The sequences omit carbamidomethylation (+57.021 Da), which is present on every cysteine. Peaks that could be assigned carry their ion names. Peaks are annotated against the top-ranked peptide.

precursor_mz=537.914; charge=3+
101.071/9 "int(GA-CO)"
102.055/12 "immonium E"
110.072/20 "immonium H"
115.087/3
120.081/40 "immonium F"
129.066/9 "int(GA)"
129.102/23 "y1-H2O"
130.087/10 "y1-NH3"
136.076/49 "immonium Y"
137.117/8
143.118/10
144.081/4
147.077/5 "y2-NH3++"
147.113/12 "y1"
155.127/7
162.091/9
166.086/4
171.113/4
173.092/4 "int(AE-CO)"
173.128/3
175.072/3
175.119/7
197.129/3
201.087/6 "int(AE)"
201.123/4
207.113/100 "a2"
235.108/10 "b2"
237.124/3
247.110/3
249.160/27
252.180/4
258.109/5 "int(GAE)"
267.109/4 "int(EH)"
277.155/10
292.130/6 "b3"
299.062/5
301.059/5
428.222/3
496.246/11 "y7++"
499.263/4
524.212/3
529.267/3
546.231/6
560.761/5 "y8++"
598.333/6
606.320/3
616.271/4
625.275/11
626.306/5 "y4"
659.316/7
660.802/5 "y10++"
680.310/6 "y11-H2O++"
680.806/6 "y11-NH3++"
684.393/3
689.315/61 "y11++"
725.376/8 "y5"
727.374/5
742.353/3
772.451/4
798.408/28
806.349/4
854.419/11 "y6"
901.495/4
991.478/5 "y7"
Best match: SFGAEEHEVCRYK
Confidence: 99%
Modified residues: only the fixed ones
Formula: C69H102N20O23S
Calculated monoisotopic mass: 1610.7147 Da
Share of listed intensity explained: 66%
Protein match: Antigen peptide transporter 2 (TAP2, Q03519)
Location: 344-356
Organism: Homo sapiens
Measured neutral mass: 1610.720 Da
Stretches of unproven order: S1-F2, A4-E5, C10-Y12

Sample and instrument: organism=Homo sapiens. The sample: material: formalin-fixed paraffin-embedded tumor tissue; clinical group: diffuse large B-cell lymphoma; mixed: patient tumor and super-SILAC cell line standard; extract: tryptic peptides, strong anion exchange fractionation. The proteins underwent trypsin digestion. Acquired with HCD fragmentation.